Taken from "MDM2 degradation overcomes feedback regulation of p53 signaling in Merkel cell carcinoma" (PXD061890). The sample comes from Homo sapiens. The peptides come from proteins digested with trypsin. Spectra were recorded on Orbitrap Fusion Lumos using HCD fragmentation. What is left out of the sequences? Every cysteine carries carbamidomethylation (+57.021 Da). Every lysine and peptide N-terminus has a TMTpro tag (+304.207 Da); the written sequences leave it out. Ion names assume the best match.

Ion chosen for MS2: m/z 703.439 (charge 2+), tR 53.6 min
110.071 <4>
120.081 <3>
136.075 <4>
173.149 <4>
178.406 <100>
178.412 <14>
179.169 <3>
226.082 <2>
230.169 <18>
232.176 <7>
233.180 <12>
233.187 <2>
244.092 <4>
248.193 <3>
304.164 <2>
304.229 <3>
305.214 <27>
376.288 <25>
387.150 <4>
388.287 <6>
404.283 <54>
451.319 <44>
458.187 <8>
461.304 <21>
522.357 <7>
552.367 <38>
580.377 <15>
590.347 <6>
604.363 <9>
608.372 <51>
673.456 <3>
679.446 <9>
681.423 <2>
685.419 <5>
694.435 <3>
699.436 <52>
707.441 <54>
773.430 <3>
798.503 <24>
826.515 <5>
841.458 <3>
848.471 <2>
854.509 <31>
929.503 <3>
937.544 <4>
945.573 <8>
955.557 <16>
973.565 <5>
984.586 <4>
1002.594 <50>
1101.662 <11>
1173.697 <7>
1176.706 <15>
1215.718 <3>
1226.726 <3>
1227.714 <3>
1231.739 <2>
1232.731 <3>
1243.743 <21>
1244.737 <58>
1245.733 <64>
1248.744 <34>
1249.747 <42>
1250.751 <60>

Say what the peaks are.
y1 +K = 451.32 | y2 +T = 552.37 | y3 +F = 699.44 | y4 +V = 798.50 | y5 +F = 945.57 | y6 +G = 1002.59 | b1 +V = 404.28 | b2 +G = 461.30 | b3 +F = 608.37 | b4 +V = 707.44 | b5 +F = 854.51 | b6 +T = 955.56 | y3-H2O = 681.42 | y6-H2O = 984.59 | b6-H2O = 937.54 | a1 = 376.29 | a3 = 580.38 | a4 = 679.45 | a5 = 826.52 | p-H2O^2 = 694.44 | int. GFV = 304.16 | imm F = 120.08 | cleaved tag = 305.21

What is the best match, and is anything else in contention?
1) VGFVFTK, probability 99%

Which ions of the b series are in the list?
b1, b2, b3, b4, b5 and b6.

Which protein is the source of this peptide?
Putative ribosomal protein uL10-like (RPLP0P6, Q8NHW5), residues 86 to 92; it is shared, with other genes numbering 1.

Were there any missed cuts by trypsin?
No missed cleavages.